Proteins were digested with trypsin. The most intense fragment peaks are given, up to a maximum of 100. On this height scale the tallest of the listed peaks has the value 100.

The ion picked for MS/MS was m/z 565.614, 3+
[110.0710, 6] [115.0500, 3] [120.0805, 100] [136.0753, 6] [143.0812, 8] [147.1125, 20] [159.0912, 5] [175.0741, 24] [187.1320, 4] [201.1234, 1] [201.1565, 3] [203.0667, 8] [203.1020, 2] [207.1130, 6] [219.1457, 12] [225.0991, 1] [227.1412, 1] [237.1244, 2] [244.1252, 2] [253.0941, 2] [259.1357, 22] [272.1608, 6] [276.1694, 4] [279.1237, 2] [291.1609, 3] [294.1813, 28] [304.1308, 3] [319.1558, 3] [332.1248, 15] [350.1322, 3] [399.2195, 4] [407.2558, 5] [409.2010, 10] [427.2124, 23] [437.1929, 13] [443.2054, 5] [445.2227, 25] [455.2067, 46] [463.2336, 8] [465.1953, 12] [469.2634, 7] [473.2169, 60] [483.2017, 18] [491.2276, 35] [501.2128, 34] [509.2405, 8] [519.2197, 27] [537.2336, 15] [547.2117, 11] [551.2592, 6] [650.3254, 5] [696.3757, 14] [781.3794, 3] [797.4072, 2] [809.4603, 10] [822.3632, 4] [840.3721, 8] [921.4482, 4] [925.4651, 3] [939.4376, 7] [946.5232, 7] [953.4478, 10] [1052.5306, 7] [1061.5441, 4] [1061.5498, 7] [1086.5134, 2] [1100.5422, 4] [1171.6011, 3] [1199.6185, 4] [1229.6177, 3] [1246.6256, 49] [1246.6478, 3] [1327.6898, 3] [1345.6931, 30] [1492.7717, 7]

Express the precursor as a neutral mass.
Applying (m/z − 1.00728) × 3 yields 1693.820 Da.

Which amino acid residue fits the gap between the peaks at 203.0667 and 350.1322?
The step is 147.0655; phenylalanine (F) has residue mass 147.0684 and matches it.

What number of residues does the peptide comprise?
Peptide length = 15 residues.

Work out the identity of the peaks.
H immonium 110.0710
F immonium 120.0805
y(1) 147.1125
a(2) 175.0741
b(2) 203.0667
int(DH-28) 225.0991
int(DH) 253.0941
int(SAL) 272.1608
y(2)-18 276.1694
y(2) 294.1813
b(3)-18 332.1248
b(3) 350.1322
b(9)-18^2+ 491.2276
y(6) 696.3757
y(7) 809.4603
y(8) 946.5232
y(9) 1061.5441
y(10)-18 1171.6011
y(11) 1246.6256
y(12)-18 1327.6898
y(12) 1345.6931
y(13) 1492.7717

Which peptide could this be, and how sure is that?
DSFVGQDHIMSALFK, high, 99%

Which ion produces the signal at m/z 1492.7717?
That peak, m/z 1492.7717, is y(13): the last 13 residues (FVGQDHIMSALFK), charge 1+.

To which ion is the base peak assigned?
The signal at m/z 120.0805 is annotated F immonium: the immonium ion of phenylalanine.